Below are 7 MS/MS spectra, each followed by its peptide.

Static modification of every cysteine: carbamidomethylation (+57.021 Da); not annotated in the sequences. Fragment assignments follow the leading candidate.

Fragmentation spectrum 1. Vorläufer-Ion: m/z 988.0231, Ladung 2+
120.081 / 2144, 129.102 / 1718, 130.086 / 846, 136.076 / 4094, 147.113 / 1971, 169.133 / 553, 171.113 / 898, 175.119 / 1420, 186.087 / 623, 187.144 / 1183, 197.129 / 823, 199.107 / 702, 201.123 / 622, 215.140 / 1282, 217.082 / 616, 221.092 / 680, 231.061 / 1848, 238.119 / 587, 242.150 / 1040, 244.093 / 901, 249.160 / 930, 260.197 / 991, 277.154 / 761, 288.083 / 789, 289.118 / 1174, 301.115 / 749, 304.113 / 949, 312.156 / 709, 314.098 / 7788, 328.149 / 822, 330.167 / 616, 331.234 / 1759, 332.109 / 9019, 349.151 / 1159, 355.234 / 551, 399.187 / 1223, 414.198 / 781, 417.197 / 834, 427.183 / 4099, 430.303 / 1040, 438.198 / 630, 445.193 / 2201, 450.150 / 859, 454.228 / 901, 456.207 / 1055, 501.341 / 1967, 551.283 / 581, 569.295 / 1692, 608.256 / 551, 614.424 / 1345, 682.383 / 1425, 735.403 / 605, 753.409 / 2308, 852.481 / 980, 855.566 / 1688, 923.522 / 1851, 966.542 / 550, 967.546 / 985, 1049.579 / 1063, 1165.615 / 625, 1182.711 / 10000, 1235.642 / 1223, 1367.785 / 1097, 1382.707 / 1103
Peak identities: 147.113: y1+ +K | 260.197: y2+ +L | 331.234: y3+ +A | 430.303: y4+ +V | 501.341: y5+ +A | 614.424: y6+ +L | 855.566: y9+ +GAL | 1182.711: y12+ +PTE | 1367.785: y14+ +GQ | 231.061: b2+ +DD | 332.109: b3+ +T | 445.193: b4+ +L | 608.256: b5+ +Y | 129.102: y1-H2O+ | 130.086: y1-NH3+ | 314.098: b3-H2O+ | 427.183: b4-H2O+ | 304.113: a3+ | 417.197: a4+ | 171.113: int AV | 186.087: int GQ | 187.144: int TL-CO | 197.129: int TL-H2O | 199.107: int PT | 215.140: int TL | 217.082: int DT | 221.092: int YG | 242.150: int GAL | 249.160: int LY-CO | 277.154: int LY | 312.156: int DTL-H2O | 328.149: int PTE | 330.167: int DTL | 349.151: int YGQ | 355.234: int GALL | 456.207: int QPTE | 569.295: int PTEGAL | 136.076: imm(Y)
Plausible peptides: {"DDTLYGQPTEGALLAVALK": 0.99}

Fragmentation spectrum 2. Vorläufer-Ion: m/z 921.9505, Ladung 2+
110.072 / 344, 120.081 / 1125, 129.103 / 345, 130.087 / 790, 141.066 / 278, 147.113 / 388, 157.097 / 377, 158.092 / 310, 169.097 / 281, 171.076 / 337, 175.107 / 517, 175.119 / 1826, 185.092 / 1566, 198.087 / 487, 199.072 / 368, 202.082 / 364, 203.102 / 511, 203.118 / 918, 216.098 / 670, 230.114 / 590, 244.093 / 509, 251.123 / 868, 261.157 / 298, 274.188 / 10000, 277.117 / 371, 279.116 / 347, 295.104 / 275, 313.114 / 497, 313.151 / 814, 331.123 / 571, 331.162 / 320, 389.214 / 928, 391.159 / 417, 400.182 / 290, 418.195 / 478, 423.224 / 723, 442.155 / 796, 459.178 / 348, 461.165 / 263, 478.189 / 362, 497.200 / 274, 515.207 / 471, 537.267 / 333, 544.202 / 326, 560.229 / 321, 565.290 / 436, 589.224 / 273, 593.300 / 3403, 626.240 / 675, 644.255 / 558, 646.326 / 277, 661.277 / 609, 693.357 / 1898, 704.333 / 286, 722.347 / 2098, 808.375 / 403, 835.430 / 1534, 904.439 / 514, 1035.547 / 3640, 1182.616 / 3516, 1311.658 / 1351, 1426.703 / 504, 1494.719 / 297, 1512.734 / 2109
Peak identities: 175.119: y1+ +R | 274.188: y2+ +V | 389.214: y3+ +D | 593.300: y5+ +GF | 722.347: y6+ +E | 835.430: y7+ +I | 1035.547: y9+ +LS | 1182.616: y10+ +F | 1311.658: y11+ +E | 1512.734: y13+ +SN | 203.102: b2+ +TT | 331.162: b3+ +Q | 418.195: b4+ +S | 661.277: b6+ +NE | 158.092: y1-NH3+ | 704.333: y6-H2O+ | 1494.719: y13-H2O+ | 185.092: b2-H2O+ | 313.151: b3-H2O+ | 400.182: b4-H2O+ | 515.207: b5-NH3+ | 644.255: b6-NH3+ | 175.107: a2+ | 198.087: int QS-H2O | 202.082: int SN | 216.098: int QS | 230.114: int TQ | 244.093: int NE | 277.117: int EF | 313.114: int SNE-H2O | 331.123: int SNE | 391.159: int NEF | 120.081: imm(F)
Plausible peptides: {"TTQSNEFLSIEGFDVR": 0.99}

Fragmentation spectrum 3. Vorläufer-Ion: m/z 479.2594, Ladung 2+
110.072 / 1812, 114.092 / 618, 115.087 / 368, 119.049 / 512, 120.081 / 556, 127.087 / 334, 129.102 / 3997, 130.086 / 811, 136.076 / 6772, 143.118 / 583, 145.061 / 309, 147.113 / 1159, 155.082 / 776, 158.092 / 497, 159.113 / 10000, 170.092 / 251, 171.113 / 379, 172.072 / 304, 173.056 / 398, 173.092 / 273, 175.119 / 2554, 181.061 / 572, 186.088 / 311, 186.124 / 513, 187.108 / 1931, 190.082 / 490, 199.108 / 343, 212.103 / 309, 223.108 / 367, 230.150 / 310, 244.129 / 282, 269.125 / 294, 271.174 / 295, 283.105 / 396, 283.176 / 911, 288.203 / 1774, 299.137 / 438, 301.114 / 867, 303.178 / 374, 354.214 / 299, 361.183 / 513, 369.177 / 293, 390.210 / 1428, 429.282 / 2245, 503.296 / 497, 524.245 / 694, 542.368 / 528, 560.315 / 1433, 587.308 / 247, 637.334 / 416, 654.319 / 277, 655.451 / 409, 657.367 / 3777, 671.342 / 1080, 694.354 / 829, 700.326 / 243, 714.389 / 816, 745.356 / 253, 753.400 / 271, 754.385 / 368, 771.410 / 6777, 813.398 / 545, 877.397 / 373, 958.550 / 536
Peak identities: 175.119: y1+ +R | 303.178: y3+ +GA | 390.210: y4+ +S | 503.296: y5+ +L | 560.315: y6+ +G | 657.367: y7+ +P | 714.389: y8+ +G | 771.410: y9+ +G | 187.108: b2+ +SV | 244.129: b3+ +G | 158.092: y1-NH3+ | 753.400: y9-H2O+ | 754.385: y9-NH3+ | 637.334: b8-H2O+ | 694.354: b9-H2O+ | 159.113: a2+ | 127.087: int GP-CO | 143.118: int GL-CO | 145.061: int SG | 155.082: int GP | 171.113: int GL | 212.103: int GGP | 269.125: int GGPG
Plausible peptides: {"SVGGPGLSGAR": 0.99}

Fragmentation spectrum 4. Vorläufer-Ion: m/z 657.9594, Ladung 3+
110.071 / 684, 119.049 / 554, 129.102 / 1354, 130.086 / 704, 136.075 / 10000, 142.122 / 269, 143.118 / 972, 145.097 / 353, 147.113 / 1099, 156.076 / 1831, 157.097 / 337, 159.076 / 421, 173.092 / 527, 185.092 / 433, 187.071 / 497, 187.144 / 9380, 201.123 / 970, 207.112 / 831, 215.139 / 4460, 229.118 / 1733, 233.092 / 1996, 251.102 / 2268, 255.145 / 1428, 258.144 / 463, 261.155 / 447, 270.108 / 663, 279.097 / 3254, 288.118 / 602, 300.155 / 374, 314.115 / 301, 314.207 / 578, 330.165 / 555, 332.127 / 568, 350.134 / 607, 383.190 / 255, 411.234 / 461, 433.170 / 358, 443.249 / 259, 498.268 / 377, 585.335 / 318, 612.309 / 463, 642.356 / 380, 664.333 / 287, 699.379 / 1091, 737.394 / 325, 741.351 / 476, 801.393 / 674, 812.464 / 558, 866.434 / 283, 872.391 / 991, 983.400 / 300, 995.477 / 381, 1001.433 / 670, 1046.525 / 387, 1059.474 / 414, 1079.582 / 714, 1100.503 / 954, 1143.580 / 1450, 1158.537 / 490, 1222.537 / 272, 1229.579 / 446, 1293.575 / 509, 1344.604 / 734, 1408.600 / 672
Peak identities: 147.113: y1+ +K | 664.333: y5+ | 801.393: y6+ +H | 1059.474: y8+ +EE | 1222.537: y9+ +Y | 1293.575: y10+ +A | 1408.600: y11+ +D | 279.097: b2+ +YD | 350.134: b3+ +A | 129.102: y1-H2O+ | 130.086: y1-NH3+ | 258.144: y2-NH3+ | 737.394: y6-CH4SO+ | 866.434: y7-CH4SO+ | 995.477: y8-CH4SO+ | 1158.537: y9-CH4SO+ | 1229.579: y10-CH4SO+ | 1344.604: y11-CH4SO+ | 332.127: b3-H2O+ | 433.170: b4-H2O+ | 251.102: a2+ | 270.108: int DAT-H2O | 288.118: int DAT | 300.155: int IDA | 330.165: int TID | 110.071: imm(H) | 136.075: imm(Y)
Plausible peptides: {"YDATIDAYEEHEM[Oxidation]LQK": 0.99}

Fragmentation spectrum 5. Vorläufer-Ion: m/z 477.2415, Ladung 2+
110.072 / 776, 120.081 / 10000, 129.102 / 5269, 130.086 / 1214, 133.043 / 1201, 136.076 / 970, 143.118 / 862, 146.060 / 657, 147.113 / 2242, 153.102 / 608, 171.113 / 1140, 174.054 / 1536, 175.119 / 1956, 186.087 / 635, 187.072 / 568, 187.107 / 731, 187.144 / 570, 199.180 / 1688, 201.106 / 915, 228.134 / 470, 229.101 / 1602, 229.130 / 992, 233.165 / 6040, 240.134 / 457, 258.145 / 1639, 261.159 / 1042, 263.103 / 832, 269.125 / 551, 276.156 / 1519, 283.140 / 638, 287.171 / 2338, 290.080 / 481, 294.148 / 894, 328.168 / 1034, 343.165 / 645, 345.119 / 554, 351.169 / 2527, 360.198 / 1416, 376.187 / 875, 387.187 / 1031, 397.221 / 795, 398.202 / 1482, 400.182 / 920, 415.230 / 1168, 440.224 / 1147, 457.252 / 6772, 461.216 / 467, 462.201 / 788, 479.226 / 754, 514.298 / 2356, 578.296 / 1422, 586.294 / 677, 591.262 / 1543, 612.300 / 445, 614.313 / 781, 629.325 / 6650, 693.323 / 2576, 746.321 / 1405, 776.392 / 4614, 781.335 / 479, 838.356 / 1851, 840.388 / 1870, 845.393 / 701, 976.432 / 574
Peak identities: 147.113: y1+ +K | 294.148: y2+ +M[Oxidation] | 351.169: y3+ +G | 479.226: y4+ +Q | 578.296: y5+ +V | 693.323: y6+ +D | 840.388: y7+ +F | 261.159: b2+ +IF | 376.187: b3+ +D | 129.102: y1-H2O+ | 130.086: y1-NH3+ | 287.171: y3-CH4SO+ | 415.230: y4-CH4SO+ | 461.216: y4-H2O+ | 462.201: y4-NH3+ | 514.298: y5-CH4SO+ | 629.325: y6-CH4SO+ | 776.392: y7-CH4SO+ | 233.165: a2+ | 400.182: int DVQG | 120.081: imm(F)
Plausible peptides: {"IFDVQGM[Oxidation]K": 0.99}

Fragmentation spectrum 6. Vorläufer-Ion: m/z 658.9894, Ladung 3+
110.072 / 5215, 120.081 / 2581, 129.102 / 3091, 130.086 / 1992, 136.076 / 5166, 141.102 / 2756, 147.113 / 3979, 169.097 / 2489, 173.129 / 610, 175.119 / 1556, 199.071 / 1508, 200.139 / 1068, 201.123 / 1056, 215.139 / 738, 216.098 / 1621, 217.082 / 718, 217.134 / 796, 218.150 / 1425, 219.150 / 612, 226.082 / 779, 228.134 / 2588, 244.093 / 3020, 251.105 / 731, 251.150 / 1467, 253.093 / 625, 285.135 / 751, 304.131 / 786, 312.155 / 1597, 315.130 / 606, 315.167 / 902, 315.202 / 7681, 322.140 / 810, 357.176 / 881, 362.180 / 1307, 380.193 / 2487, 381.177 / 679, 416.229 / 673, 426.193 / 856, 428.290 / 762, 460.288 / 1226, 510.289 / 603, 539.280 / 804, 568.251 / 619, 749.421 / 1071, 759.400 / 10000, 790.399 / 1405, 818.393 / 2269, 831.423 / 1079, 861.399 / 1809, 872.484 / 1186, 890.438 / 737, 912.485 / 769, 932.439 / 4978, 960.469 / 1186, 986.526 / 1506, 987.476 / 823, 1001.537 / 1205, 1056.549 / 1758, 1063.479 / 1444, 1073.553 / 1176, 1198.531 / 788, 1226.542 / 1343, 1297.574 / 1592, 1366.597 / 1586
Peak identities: 147.113: y1+ +K | 218.150: y2+ +A | 315.202: y3+ +P | 428.290: y4+ +L | 749.421: y7+ +ASY | 912.485: y8+ +Y | 169.097: b2+ +AP | 568.251: b5+ +FHD | 818.393: b7+ +LH | 932.439: b8+ +N | 1063.479: b9+ +M | 1226.542: b10+ +Y | 1297.574: b11+ +A | 129.102: y1-H2O+ | 130.086: y1-NH3+ | 200.139: y2-H2O+ | 201.123: y2-NH3+ | 1366.597: b12-H2O+ | 141.102: a2+ | 790.399: a7+ | 251.105: int SY | 251.150: int LH | 253.093: int HD | 285.135: int FH | 304.131: int YAS-H2O | 322.140: int YAS | 110.072: imm(H) | 120.081: imm(F) | 136.076: imm(Y)
Plausible peptides: {"APFHDLHNMYASYLPAK": 0.99}

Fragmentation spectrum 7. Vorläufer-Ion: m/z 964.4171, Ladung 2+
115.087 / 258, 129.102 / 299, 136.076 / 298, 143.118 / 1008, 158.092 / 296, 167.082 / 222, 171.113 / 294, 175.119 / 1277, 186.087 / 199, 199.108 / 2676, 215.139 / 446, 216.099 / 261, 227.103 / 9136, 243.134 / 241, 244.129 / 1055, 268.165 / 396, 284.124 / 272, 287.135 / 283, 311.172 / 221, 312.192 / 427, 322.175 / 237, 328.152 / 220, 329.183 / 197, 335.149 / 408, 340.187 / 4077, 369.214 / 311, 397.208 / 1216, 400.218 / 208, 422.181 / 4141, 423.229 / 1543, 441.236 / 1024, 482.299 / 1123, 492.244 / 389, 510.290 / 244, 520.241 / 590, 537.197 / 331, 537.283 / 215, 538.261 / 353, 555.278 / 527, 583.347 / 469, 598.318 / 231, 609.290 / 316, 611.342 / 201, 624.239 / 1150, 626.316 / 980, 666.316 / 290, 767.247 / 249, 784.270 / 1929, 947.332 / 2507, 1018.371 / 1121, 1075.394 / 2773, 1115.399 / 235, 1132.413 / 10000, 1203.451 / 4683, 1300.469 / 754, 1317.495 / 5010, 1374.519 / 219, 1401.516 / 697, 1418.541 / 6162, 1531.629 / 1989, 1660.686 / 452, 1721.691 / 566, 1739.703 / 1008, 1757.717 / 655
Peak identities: 175.119: y1+ +R | 335.149: y2+ +C | 422.181: y3+ +S | 624.239: y5+ +SD | 784.270: y6+ +C | 947.332: y7+ +Y | 1018.371: y8+ +A | 1075.394: y9+ +G | 1132.413: y10+ +G | 1203.451: y11+ +A | 1317.495: y12+ +N | 1418.541: y13+ +T | 1531.629: y14+ +L | 1757.717: y16+ +PE | 171.113: b2+ +GL | 268.165: b3+ +P | 397.208: b4+ +E | 510.290: b5+ +L | 611.342: b6+ +T | 158.092: y1-NH3+ | 767.247: y6-NH3+ | 1300.469: y12-NH3+ | 1401.516: y13-NH3+ | 1739.703: y16-H2O+ | 143.118: a2+ | 369.214: a4+ | 482.299: a5+ | 583.347: a6+ | 186.087: int NA | 199.108: int PE-CO | 215.139: int LT | 216.099: int TN | 227.103: int PE | 243.134: int EL | 287.135: int TNA | 311.172: int LTN-H2O | 322.175: int LPE-H2O | 329.183: int LTN | 340.187: int LPE | 400.218: int LTNA | 441.236: int PELT | 555.278: int PELTN | 626.316: int PELTNA | 136.076: imm(Y)
Plausible peptides: {"GLPELTNAGGAYCSDSCR": 0.99}

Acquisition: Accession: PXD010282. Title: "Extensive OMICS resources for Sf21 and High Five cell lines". Organisms in this study: Spodoptera frugiperda and Trichoplusia ni. Proteins were subjected to digestion with trypsin. Note that fragments of known charge are reported as if singly charged.